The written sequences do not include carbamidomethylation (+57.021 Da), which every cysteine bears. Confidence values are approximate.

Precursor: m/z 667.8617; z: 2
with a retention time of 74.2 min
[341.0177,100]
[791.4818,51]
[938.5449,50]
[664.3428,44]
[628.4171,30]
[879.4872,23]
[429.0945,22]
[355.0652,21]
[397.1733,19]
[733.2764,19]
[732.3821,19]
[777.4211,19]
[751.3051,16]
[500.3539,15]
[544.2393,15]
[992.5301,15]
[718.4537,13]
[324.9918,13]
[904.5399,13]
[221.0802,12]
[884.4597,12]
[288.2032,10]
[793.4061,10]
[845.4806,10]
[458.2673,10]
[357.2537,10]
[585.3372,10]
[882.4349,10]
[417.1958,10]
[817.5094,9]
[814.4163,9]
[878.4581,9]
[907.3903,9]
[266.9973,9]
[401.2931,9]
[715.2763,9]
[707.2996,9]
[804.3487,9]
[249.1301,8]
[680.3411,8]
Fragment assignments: y2 +IR 288.2032 | y3 +I 401.2931 | y4 +V 500.3539 | y5 +Q 628.4171 | y6 +Y 791.4818 | y7 +F 938.5449 | b4 397.1733 | b5 +F 544.2393 | b6 +Y 707.2996
Proposed peptides:
1. (-17.03)-QVGEFYQVIIR (prob. 99%)
Modified residues: cyclisation to pyroglutamate on the N-terminus
Molecular formula: C63H95N15O17
Precursor error: +4.3 ppm
Bond coverage: 6 of 10
From protein: Probable serine carboxypeptidase CPVL (cpvl, A0A8C7LQ91)
Location: 440-450
Stretches of unproven order: Q1-E4, I10-R11

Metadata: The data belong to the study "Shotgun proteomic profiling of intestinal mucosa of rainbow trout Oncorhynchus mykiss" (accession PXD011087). Organism: Oncorhynchus mykiss. The sample: material: posterior intestinal mucosa; treatment: Yersinia ruckeri biotype 1 (CSF007-82) bath exposure; time: 3 days post exposure; extract: FASP tryptic digest. Proteins were subjected to digestion with trypsin. For these measurements the instrument was TripleTOF 5600.